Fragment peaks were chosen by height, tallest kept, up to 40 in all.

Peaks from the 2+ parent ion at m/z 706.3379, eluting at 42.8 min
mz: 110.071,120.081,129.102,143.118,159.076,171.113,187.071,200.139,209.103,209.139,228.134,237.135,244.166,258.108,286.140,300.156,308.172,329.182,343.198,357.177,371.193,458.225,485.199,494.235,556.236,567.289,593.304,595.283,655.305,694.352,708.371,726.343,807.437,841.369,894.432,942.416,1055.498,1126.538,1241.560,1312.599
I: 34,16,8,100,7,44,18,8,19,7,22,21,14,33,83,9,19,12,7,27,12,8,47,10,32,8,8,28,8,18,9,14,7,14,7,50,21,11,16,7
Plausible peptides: {"VADALTN(+0.98)AVAHVDD": "secure, 99%"}
PTMs: deamidation on N7 | Molecular formula: C59H94N16O24 | Share of listed intensity explained: 79% | Source protein: Hemoglobin subunit alpha (HBA1, P69905) | Residues: 63-76 | Measured neutral mass: 1410.661 Da
Assignments: 485.199 = y4; 556.236 = y5; 655.305 = y6; 726.343 = y7; 841.369 = y8; 942.416 = y9; 1055.498 = y10; 1126.538 = y11; 1241.560 = y12; 1312.599 = y13; 171.113 = b2; 286.140 = b3; 357.177 = b4; 143.118 = a2; 329.182 = a4; 159.076 = int. AD-CO; 187.071 = int. AD; 209.103 = int. AH; 209.139 = int. HV-CO; 237.135 = int. HV; 258.108 = int. ADA; 300.156 = int. DAL; 308.172 = int. VAH; 371.193 = int. ADAL; 110.071 = Imm-H

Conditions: The sample is from Homo sapiens. The sample: clinical group: histologically normal; time: adult; material: liver; extract: basic reversed-phase peptide fractionation; method: basic reversed-phase fractionation, LTQ Orbitrap Velos; fraction: 22. Ion dissociation was performed by HCD.